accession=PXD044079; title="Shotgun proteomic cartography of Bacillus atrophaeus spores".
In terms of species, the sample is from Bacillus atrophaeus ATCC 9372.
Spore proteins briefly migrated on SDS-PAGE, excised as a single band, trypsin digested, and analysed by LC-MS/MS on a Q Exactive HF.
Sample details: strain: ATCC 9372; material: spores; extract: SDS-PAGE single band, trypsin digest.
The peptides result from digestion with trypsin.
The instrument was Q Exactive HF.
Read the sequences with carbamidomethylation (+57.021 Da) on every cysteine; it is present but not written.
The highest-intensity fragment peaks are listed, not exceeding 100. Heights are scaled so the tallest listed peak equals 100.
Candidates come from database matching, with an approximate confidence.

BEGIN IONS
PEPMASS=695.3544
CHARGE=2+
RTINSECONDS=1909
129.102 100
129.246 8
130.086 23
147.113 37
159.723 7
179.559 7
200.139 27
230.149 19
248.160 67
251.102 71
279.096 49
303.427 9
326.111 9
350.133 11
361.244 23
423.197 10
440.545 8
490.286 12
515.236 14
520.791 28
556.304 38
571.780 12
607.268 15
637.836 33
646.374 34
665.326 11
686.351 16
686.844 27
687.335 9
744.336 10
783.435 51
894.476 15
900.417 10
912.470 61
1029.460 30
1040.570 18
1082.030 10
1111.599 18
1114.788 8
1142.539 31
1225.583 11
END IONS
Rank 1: DYAKEHGVEITK
Chance of being right: 99%
Mods: none
Chemical formula: C61H96N16O21
Precursor mass error: +0.5 ppm
Backbone bonds with an ion: 10 of 11
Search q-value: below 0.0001
Organism: Bacillus atrophaeus
Observed mass: 1388.694 Da
Order taken from the database: G7-V8
What each peak is:
| m/z | ion |
|---|---|
| 129.102 | y1-H2O |
| 251.102 | a2 |
| 248.160 | y2 |
| 912.470 | y8 |
| 783.435 | y7 |
| 279.096 | b2 |
| 556.304 | y10^2+ |
| 147.113 | y1 |
| 646.374 | y6 |
| 637.836 | y11^2+ |
| 1142.539 | b10 |
| 1029.460 | b9 |
| 520.791 | y9^2+ |
| 686.844 | prec-NH3^2+ |
| 200.139 | int(AK) |
| 130.086 | y1-NH3 |
| 361.244 | y3 |
| 230.149 | y2-H2O |
| 1111.599 | y10 |
| 1040.570 | y9 |
| 686.351 | prec-H2O^2+ |
| 894.476 | y8-H2O |
| 607.268 | b5 |
| 515.236 | b9^2+ |
| 490.286 | y4 |
| 571.780 | b10^2+ |
| 1225.583 | b11-H2O |
| 350.133 | b3 |
| 744.336 | b6 |
| 900.417 | b8 |
| 423.197 | int(EHGV) |